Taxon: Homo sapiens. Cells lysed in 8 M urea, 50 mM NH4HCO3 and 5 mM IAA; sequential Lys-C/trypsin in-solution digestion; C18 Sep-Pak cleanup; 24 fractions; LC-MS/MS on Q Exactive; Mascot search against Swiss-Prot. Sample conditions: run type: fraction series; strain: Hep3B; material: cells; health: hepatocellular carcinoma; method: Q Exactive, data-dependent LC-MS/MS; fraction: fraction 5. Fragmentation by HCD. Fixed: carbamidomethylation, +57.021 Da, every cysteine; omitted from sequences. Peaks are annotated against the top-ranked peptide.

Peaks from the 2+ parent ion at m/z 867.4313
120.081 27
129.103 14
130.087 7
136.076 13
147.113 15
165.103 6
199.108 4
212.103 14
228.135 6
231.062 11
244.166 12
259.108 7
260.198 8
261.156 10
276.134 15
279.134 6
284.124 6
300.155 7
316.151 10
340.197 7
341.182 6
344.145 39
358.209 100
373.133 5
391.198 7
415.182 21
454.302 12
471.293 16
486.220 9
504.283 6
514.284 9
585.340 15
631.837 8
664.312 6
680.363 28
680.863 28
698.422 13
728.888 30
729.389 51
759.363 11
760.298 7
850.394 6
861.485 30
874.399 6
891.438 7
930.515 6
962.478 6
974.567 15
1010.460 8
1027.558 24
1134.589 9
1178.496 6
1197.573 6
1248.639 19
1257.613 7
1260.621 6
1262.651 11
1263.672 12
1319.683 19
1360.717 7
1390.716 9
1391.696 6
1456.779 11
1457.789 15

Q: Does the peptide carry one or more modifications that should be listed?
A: No, none to report.

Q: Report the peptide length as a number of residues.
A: 15 residues in total.

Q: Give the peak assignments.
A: {"y1": 147.113, "y2": 261.156, "y3": 358.209, "y4": 471.293, "y5": 585.340, "y6": 698.422, "y7": 861.485, "y8": 974.567, "y9": 1134.589, "y10": 1248.639, "y11": 1319.683, "y12": 1390.716, "b2": 231.062, "b3": 344.145, "b4": 415.182, "b5": 486.220, "b7": 760.298, "y1-18": 129.103, "y1-17": 130.087, "y3-18": 340.197, "y3-17": 341.182, "a3": 316.151, "internal PN": 212.103, "internal LN": 228.135, "internal DIA": 300.155, "internal YLN": 391.198, "internal IYLN": 504.283, "immonium Y": 136.076}

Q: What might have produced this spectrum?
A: DDIAANCIYLNIPNK [99%]

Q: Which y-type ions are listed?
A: y1, y2, y3, y4, y5, y6, y7, y8, y9, y10, y11 and y12.

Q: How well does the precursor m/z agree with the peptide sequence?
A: The m/z should be 867.4300 in theory, so the error is +1.5 ppm.

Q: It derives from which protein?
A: N(G),N(G)-dimethylarginine dimethylaminohydrolase 1 (DDAH1, O94760), residues 216 to 230.

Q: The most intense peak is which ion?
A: For m/z 358.209, the assignment is y3: the last 3 residues (PNK), charge 1+.